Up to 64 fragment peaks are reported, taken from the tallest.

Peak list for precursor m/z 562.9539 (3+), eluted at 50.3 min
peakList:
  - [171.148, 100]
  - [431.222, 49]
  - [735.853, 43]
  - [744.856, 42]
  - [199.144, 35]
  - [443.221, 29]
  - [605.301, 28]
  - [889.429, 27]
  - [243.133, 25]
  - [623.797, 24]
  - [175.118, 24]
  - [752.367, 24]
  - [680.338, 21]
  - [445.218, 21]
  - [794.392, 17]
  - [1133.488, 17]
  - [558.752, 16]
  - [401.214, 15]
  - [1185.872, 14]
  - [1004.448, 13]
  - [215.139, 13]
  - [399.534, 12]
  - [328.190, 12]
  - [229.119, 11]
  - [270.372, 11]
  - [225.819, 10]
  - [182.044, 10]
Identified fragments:
175.118	y(1)
401.214	y(3)
605.301	y(5)
752.367	y(6)
889.429	y(7)
445.218	y(7)^2
1004.448	y(8)
1133.488	y(9)
623.797	y(10)^2
680.338	y(11)^2
744.856	y(12)^2
794.392	y(13)^2
199.144	b(2)
328.190	b(3)
735.853	y(12)-H2O^2
171.148	a(2)
215.139	EL-CO internal
229.119	VE internal
243.133	EL internal
Match: VVELLEDHFGFPER
Match confidence: confident, 99%
Modifications: none
Monoisotopic mass: 1685.8413 Da
Error: -0.9 ppm
Share of listed intensity explained: 77%
Cleavages seen: 11 of 13
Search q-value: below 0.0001
Organism: Caenorhabditis elegans
Residues whose order the peaks leave open: G10-F11, P12-E13

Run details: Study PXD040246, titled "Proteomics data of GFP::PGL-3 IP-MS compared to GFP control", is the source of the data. The sample was obtained from Caenorhabditis elegans. Recorded for this sample: material: embryos; treatment: heat stress (26 °C); extract: GFP-Trap immunoprecipitation. The sample was digested using trypsin. Instrument used: Orbitrap Exploris 480. Fragmentation used: HCD.